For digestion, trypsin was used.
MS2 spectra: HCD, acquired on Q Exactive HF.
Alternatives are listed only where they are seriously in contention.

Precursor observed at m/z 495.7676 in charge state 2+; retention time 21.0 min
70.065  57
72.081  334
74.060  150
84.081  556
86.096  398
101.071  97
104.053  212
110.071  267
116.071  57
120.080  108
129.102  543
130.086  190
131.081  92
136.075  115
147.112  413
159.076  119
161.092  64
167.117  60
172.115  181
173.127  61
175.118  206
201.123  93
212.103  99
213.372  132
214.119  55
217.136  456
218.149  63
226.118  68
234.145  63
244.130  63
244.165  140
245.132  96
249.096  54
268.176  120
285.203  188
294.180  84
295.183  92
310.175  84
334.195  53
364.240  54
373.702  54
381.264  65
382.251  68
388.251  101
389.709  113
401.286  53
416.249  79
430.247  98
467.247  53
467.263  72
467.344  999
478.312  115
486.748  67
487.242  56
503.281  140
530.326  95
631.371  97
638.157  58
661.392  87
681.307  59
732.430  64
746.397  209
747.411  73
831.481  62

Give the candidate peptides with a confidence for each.
MLDKN[Deamidated]GIAK [confident, 98%]

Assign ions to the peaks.
84.08 Imm-K-NH3
86.10 Imm-L/I
104.05 Imm-M
129.10 y1-H2O
130.09 y1-NH3
147.11 y1
201.12 y2-NH3
217.14 a2
218.15 y2
245.13 b2
373.70 y7 2+
388.25 y4
430.25 y8 2+
503.28 y5
631.37 y6
746.40 y7

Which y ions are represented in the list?
y1, y2, y4, y5, y6, y7 and y8.